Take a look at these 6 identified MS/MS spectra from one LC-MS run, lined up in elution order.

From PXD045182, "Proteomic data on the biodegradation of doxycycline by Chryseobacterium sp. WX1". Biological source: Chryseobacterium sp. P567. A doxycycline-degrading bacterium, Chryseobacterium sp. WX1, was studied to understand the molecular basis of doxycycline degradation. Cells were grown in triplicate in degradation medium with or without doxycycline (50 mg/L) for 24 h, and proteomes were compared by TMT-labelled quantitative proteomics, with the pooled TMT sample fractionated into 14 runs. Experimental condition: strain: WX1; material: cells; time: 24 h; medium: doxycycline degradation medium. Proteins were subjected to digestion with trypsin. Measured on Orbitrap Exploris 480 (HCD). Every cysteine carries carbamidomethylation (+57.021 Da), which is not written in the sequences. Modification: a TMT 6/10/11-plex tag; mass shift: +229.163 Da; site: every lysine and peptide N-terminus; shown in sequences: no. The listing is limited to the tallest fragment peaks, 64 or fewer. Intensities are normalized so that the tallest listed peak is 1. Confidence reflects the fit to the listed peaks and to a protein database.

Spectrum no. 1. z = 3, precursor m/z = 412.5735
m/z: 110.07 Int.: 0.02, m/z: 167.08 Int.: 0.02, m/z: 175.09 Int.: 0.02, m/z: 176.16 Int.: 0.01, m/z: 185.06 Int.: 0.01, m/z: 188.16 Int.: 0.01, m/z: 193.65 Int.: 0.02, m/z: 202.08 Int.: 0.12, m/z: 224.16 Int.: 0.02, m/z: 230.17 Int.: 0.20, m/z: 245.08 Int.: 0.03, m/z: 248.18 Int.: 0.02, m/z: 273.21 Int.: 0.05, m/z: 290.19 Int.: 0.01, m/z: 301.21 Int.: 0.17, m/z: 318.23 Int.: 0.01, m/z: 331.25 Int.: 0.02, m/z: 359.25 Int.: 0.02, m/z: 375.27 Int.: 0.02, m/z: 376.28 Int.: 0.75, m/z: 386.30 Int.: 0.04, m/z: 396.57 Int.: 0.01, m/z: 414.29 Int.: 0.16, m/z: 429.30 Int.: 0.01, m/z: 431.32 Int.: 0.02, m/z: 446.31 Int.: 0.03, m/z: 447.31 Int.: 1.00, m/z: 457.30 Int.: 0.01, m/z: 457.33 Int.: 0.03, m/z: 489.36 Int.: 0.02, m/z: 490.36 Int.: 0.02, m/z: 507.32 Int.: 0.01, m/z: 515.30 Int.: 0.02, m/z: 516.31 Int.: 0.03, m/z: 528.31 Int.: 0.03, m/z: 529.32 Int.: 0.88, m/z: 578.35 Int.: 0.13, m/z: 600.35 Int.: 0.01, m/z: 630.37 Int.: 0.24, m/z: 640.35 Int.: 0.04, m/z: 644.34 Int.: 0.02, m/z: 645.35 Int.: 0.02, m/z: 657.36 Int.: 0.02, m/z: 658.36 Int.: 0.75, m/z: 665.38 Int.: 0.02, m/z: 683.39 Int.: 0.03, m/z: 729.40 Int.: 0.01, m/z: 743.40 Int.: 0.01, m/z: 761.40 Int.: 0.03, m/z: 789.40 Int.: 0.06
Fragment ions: 376.28 [y1], 447.31 [y2], 224.16 [y2(2+)], 578.35 [y3], 301.21 [b1], 414.29 [b2], 529.32 [b3], 658.36 [b4], 789.40 [b5], 359.25 [y1-NH3], 429.30 [y2-H2O], 640.35 [b4-H2O], 273.21 [a1], 386.30 [a2], 630.37 [a4], 761.40 [a5], 245.08 [internal-DE], 230.17 [intact tag]
Putative peptide: AIDEMAK, probability 98%
Mods: only the fixed ones
Elemental formula: C48[13C]8H96N10[15N]2O16S
Explained intensity: 87%
Bond coverage: 6 of 6
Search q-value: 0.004
Protein: Small ribosomal subunit protein bS18 (rpsR, A0A1Z3W0Y0)
Position in protein: 2-8
Observed mass: 1234.699 Da
Order not shown by the fragments: none

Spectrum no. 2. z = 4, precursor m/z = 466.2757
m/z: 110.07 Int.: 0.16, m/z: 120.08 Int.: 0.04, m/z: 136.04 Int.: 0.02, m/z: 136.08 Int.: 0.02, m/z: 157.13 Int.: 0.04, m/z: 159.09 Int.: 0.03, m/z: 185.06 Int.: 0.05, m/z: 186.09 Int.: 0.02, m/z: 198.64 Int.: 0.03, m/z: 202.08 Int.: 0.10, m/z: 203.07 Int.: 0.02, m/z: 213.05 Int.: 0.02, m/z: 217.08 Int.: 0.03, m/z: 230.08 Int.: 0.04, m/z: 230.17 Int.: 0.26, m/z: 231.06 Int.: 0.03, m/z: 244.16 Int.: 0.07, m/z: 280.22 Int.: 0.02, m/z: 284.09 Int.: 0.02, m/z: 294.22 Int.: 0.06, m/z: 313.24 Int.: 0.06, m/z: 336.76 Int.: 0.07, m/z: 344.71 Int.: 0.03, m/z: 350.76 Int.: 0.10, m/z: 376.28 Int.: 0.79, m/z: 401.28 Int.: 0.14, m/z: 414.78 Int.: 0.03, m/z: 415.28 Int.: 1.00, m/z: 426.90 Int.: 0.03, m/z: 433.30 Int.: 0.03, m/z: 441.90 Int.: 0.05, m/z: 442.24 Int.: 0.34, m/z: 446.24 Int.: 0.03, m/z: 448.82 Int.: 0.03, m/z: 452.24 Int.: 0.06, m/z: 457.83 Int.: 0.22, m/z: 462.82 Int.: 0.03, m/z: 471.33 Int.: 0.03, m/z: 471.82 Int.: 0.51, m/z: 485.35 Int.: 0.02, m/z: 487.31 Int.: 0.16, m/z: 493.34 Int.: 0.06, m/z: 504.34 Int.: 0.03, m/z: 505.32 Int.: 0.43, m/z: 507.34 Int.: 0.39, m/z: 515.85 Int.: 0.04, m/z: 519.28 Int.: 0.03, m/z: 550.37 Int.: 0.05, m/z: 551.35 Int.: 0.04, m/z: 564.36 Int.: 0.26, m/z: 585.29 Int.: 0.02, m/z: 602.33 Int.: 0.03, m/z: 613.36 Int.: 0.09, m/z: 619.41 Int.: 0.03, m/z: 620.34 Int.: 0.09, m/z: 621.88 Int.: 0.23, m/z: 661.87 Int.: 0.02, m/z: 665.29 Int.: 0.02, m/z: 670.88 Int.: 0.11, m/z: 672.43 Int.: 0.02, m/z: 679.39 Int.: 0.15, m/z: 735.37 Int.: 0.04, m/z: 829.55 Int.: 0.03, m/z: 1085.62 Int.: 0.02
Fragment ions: 376.28 [y1], 505.32 [y2], 620.34 [y3], 735.37 [y4], 294.22 [b1(2+)], 350.76 [b2(2+)], 829.55 [b3], 415.28 [b3(2+)], 471.82 [b4(2+)], 507.34 [b5(2+)], 564.36 [b6(2+)], 621.88 [b7(2+)], 679.39 [b8(2+)], 487.31 [y2-H2O], 244.16 [y2-H2O(2+)], 602.33 [y3-H2O], 462.82 [b4-H2O(2+)], 613.36 [b7-NH3(2+)], 670.88 [b8-NH3(2+)], 186.09 [internal-AN], 203.07 [internal-DD-CO], 230.08 [internal-ND], 231.06 [internal-DD], 230.17 [intact tag]
Putative peptide: KIEIANDDEK, probability 99%
Mods: only the fixed ones
Elemental formula: C73[13C]12H143N16[15N]3O26
Explained intensity: 70%
Bond coverage: 9 of 9
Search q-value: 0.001
Protein: Peptide chain release factor 2 (prfB, A0A5R9PND7)
Position in protein: 27-36
Observed mass: 1861.074 Da
Order not shown by the fragments: none

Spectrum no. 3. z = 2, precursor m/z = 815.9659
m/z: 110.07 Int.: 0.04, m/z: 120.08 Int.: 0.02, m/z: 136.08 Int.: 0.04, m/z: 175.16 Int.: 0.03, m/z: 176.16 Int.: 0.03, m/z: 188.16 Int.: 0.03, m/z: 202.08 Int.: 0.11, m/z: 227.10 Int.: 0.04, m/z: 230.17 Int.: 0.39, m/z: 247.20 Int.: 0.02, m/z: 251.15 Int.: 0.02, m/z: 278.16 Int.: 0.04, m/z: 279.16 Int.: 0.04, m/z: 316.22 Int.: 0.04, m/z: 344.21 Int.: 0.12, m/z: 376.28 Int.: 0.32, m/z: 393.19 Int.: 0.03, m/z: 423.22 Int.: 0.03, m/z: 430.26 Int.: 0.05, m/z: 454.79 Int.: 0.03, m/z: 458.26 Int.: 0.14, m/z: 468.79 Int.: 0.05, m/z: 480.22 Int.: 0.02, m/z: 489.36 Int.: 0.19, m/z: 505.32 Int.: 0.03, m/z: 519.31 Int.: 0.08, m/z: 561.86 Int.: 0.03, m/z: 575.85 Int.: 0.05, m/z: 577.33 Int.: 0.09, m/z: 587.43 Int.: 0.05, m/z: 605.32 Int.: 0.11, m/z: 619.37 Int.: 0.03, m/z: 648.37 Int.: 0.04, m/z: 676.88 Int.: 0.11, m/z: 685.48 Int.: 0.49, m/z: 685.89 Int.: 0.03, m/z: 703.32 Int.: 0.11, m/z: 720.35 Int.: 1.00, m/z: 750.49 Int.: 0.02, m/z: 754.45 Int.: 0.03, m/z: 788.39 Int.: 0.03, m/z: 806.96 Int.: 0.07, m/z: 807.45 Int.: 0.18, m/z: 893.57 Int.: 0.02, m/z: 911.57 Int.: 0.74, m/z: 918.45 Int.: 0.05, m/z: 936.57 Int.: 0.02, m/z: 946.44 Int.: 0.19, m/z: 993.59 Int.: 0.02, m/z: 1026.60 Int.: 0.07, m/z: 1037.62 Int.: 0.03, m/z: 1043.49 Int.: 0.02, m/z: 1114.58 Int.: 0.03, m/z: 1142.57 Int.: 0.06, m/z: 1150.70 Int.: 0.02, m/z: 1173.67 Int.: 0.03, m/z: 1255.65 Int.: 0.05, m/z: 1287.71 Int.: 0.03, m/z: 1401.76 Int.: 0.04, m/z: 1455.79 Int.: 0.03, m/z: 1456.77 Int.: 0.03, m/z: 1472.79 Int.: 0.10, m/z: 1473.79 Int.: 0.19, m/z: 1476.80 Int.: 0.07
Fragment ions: 376.28 [y1], 489.36 [y2], 685.48 [y4], 911.57 [y6], 1026.60 [y7], 1173.67 [y8], 1287.71 [y9], 344.21 [b1], 458.26 [b2], 605.32 [b3], 720.35 [b4], 946.44 [b6], 1043.49 [b7], 1142.57 [b8], 1255.65 [b9], 893.57 [y6-H2O], 703.32 [b4-NH3], 316.22 [a1], 430.26 [a2], 577.33 [a3], 918.45 [a6], 806.96 [parent-H2O(2+)], 807.45 [parent-NH3(2+)], 227.10 [internal-PE], 423.22 [internal-PEPV], 120.08 [immonium F], 230.17 [intact tag]
Putative peptide: NNFDPEPVLK, probability 99%
Mods: only the fixed ones
Elemental formula: C69[13C]8H121N15[15N]2O21
Explained intensity: 74%
Bond coverage: 8 of 9
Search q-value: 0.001
Observed mass: 1629.917 Da
Order not shown by the fragments: P5-E6

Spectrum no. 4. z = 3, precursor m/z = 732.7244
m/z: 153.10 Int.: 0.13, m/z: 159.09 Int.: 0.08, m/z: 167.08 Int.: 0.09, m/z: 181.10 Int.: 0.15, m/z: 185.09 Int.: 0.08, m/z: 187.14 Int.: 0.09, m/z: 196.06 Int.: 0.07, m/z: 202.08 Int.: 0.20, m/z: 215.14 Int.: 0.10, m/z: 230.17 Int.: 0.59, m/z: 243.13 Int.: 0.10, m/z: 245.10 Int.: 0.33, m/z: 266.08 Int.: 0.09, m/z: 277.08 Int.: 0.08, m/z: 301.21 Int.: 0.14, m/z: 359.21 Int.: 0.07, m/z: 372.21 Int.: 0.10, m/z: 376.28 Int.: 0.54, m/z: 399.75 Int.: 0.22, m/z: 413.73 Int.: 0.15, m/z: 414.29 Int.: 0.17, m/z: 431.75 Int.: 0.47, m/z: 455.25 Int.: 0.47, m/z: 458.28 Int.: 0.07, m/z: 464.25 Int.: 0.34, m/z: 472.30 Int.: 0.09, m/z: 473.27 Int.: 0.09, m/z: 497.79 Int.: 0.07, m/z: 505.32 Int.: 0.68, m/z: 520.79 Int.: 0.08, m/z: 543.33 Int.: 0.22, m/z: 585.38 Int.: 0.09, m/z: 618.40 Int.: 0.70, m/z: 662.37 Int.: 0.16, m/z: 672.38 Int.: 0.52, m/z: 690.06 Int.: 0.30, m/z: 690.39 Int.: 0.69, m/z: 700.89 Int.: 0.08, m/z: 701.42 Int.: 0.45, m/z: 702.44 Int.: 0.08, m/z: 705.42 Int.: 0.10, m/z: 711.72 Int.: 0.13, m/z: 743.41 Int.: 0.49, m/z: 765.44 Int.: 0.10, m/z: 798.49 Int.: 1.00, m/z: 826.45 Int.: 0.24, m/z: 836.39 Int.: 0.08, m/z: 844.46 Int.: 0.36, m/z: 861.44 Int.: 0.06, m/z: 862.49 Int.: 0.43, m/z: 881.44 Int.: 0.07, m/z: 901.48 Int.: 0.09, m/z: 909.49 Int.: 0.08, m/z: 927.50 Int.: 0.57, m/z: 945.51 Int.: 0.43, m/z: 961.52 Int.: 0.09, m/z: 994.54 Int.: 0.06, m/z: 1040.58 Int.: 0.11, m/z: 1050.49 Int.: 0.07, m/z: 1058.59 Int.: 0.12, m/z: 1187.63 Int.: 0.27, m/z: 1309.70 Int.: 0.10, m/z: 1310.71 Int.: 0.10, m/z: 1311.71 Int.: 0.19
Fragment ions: 376.28 [y1], 505.32 [y2], 618.40 [y3], 765.44 [y4], 862.49 [y5], 431.75 [y5(2+)], 301.21 [b1], 414.29 [b2], 543.33 [b3], 672.38 [b4], 743.41 [b5], 844.46 [b6], 945.51 [b7], 1058.59 [b8], 1187.63 [b9], 798.49 [y5-CH4SO], 399.75 [y5-CH4SO(2+)], 826.45 [b6-H2O], 927.50 [b7-H2O], 1040.58 [b8-H2O], 187.14 [internal-TL-CO], 215.14 [internal-TL], 243.13 [internal-IE], 245.10 [internal-M(+15.99)P], 277.08 [internal-EM(+15.99)], 230.17 [intact tag]
Putative peptide: AIEEATTLEM(+15.99)PM(+15.99)LEK, probability 99%
Mods: oxidation on M10 and oxidation on M12
Elemental formula: C89[13C]8H164N18[15N]2O32S2
Explained intensity: 62%
Bond coverage: 14 of 14
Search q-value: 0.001
Observed mass: 2195.151 Da
Order not shown by the fragments: none

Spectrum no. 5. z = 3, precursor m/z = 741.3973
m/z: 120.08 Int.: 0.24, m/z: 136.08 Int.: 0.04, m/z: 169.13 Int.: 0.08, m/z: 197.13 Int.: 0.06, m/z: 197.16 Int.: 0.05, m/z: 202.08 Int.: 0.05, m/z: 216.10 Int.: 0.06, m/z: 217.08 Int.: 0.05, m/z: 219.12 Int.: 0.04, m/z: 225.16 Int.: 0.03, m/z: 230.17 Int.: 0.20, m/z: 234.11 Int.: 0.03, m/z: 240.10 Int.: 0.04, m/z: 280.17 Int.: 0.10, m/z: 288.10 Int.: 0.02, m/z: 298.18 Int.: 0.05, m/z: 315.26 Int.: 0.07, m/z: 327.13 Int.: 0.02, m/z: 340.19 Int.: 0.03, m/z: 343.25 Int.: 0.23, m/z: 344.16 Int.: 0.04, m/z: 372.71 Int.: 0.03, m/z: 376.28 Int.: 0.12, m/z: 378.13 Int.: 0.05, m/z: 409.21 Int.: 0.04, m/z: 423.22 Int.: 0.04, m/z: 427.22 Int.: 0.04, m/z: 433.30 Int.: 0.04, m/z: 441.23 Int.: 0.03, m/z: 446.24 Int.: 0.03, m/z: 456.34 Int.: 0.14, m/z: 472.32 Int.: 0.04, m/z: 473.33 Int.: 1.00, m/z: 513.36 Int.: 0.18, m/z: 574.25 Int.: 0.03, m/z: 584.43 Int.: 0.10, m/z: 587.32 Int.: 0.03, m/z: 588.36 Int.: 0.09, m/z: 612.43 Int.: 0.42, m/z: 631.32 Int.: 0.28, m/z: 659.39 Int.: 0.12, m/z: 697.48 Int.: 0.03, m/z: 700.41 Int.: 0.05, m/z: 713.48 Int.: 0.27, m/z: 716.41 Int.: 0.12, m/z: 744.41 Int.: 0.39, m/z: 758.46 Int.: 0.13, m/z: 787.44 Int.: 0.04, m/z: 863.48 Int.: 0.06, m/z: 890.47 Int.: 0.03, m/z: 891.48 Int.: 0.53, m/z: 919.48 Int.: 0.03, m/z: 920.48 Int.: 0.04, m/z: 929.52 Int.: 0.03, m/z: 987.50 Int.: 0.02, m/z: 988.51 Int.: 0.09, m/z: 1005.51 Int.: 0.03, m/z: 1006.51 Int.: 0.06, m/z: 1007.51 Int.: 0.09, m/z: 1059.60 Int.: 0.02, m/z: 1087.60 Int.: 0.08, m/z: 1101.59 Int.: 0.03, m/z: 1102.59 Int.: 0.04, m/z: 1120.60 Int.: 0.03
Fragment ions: 376.28 [y1], 473.33 [y2], 588.36 [y3], 659.39 [y4], 758.46 [y5], 631.32 [b4], 744.41 [b5], 891.48 [b6], 1087.60 [b8], 716.41 [a5], 863.48 [a6], 1059.60 [a8], 169.13 [internal-PV-CO], 197.13 [internal-PV], 216.10 [internal-TN], 280.17 [internal-PVT-H2O], 298.18 [internal-PVT], 378.13 [internal-TEM(+15.99)], 427.22 [internal-PVTE], 574.25 [internal-PVTEM(+15.99)], 120.08 [immonium F], 230.17 [intact tag]
Putative peptide: GETNIFPVTEM(+15.99)VADPK, probability 99%
Mods: oxidation on M11
Elemental formula: C93[13C]8H162N20[15N]2O31S
Explained intensity: 58%
Bond coverage: 9 of 15
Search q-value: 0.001
Protein: N5-carboxyaminoimidazole ribonucleotide synthase (purK, A0AAD0YS63)
Position in protein: 185-200
Observed mass: 2221.170 Da
Order not shown by the fragments: G1-N4, P7-V8, T9-M11

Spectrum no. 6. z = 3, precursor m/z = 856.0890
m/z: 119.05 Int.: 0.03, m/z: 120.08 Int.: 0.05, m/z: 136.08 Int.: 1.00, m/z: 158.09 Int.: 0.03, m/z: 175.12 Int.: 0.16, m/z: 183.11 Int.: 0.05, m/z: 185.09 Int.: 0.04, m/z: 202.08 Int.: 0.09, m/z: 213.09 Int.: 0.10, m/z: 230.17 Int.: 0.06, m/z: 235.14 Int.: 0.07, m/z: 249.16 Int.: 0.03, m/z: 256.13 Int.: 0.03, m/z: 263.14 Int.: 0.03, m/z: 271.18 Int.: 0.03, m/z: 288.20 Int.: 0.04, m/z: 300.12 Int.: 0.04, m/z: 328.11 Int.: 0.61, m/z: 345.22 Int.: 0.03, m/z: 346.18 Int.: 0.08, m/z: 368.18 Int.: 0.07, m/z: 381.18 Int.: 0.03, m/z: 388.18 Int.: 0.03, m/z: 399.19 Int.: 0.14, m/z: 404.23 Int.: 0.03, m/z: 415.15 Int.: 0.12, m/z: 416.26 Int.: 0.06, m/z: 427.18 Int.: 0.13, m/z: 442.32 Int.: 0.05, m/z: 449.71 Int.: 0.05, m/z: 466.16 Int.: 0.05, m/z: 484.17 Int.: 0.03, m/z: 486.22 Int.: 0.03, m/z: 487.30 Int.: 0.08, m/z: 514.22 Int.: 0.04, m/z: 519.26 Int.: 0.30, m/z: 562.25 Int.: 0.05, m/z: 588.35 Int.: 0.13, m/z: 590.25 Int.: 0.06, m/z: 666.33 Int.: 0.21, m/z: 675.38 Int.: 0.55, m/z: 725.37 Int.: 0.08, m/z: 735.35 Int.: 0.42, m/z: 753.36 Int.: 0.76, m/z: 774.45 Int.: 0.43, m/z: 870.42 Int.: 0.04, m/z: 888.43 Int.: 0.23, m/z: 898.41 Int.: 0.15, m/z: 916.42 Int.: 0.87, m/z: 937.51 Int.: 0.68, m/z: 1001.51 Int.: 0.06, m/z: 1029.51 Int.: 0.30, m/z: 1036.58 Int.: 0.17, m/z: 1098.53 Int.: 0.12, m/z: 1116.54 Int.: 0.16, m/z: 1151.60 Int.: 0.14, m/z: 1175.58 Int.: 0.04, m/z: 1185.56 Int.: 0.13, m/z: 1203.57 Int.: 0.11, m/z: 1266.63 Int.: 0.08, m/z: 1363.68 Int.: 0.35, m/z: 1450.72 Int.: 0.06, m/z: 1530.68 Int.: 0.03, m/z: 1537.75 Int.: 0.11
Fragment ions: 175.12 [y1], 288.20 [y2], 416.26 [y3], 487.30 [y4], 588.35 [y5], 675.38 [y6], 774.45 [y7], 937.51 [y8], 1036.58 [y9], 1151.60 [y10], 1266.63 [y11], 1363.68 [y12], 1450.72 [y13], 1537.75 [y14], 404.23 [b2], 519.26 [b3], 666.33 [b4], 753.36 [b5], 916.42 [b6], 1029.51 [b7], 1116.54 [b8], 1203.57 [b9], 1530.68 [b12], 158.09 [y1-NH3], 271.18 [y2-NH3], 735.35 [b5-H2O], 898.41 [b6-H2O], 1098.53 [b8-H2O], 1185.56 [b9-H2O], 725.37 [a5], 888.43 [a6], 1001.51 [a7], 1175.58 [a9], 185.09 [internal-SP], 213.09 [internal-PD], 235.14 [internal-VY-CO], 263.14 [internal-VY], 300.12 [internal-SPD], 328.11 [internal-PDD], 388.18 [internal-STAQ], 415.15 [internal-SPDD], 427.18 [internal-PDDV], 590.25 [internal-PDDVY], 120.08 [immonium F], 136.08 [immonium Y], 230.17 [intact tag]
Putative peptide: SSDFSYISSPDDVYVSTAQIR, probability 99%
Mods: only the fixed ones
Elemental formula: C110[13C]4H173N26[15N]O40
Explained intensity: 91%
Bond coverage: 19 of 20
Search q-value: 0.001
Observed mass: 2565.245 Da
Order not shown by the fragments: S1-S2